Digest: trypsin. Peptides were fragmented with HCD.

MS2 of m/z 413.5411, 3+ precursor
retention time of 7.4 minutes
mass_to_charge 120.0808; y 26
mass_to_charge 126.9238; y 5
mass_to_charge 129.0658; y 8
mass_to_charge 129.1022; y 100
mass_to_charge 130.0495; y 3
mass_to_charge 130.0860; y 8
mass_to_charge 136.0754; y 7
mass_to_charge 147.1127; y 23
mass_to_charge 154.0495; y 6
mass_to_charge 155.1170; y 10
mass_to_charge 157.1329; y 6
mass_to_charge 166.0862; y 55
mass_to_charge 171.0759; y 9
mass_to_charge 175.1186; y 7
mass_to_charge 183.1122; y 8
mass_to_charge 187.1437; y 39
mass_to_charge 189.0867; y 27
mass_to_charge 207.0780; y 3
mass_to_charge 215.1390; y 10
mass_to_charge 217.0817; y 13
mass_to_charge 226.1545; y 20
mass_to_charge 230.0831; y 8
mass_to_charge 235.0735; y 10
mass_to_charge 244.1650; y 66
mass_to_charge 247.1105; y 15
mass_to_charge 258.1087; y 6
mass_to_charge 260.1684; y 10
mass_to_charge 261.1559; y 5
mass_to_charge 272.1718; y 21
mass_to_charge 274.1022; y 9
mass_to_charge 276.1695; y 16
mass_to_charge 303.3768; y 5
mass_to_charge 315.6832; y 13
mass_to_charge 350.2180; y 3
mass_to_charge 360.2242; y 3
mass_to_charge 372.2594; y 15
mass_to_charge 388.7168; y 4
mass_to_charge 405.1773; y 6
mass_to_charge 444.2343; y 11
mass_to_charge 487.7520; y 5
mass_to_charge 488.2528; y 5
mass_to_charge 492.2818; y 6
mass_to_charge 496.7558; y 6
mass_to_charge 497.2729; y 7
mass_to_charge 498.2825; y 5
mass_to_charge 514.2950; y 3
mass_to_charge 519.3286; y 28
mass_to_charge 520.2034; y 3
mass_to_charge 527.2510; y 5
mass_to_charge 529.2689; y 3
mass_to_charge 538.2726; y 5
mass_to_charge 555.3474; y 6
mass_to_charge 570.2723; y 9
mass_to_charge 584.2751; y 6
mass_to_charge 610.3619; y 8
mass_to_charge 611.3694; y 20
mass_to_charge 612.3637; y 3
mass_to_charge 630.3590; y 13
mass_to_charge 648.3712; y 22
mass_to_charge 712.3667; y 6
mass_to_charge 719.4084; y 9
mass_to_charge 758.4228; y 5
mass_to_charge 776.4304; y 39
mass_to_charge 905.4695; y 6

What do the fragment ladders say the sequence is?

Precursor at m/z 413.5411 and 3+, hence neutral mass 1237.601 Da.

y ions read from the C-terminal end; the starting point is water plus a proton (19.018):
y1 147.1127: +128.0949 = K
y2 244.1650: +97.0523 = P
y3 372.2594: +128.0944 = K
y4 519.3286: +147.0692 = F
y5 648.3712: +129.0426 = E
y6 719.4084: +71.0372 = A
y7 776.4304: +57.0220 = G
y8 905.4695: +129.0391 = E
From the final y ion to the full peptide (MH+): 333.14 = maybe F + W; order not shown

Reading from the N-terminal end, the b series starts at a proton (1.007):
b2 247.1105: +246.1032 = maybe M(+15.99) + V; order not shown
b? 520.2034: +273.0929 = maybe S + W; order not shown

Between the cleavages of b 247.1105 and y 905.4695, by the precursor mass: 87.04 = S

What the steps support is {246.1032}SEGAEFKPK; they leave the rest open.

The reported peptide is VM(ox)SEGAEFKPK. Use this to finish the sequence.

- VM(ox): calculated 246.104, observed 246.1032
Peptide mass: 1237.601 Da (calculated).

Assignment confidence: high
Interpreted peaks: 120.0808 is imm. F, 129.1022 is y_1-H2O, 130.0860 is y_1-NH3, 147.1127 is y_1, 183.1122 is b_2-CH4SO, 226.1545 is y_2-H2O, 244.1650 is y_2, 247.1105 is b_2, 258.1087 is internal-EGA, 260.1684 is y_4^2, 274.1022 is internal-SEG, 315.6832 is y_5-H2O^2, 372.2594 is y_3, 388.7168 is y_7^2, 405.1773 is internal-GAEF, 444.2343 is y_8-H2O^2, 487.7520 is y_9-H2O^2, 488.2528 is y_9-H2O^2 M+1, 496.7558 is y_9^2, 519.3286 is y_4, 520.2034 is b_5, 538.2726 is y_10-CH4SO^2, 570.2723 is y_10^2, 630.3590 is y_5-H2O, 648.3712 is y_5, 719.4084 is y_6, 758.4228 is y_7-H2O, 776.4304 is y_7, 905.4695 is y_8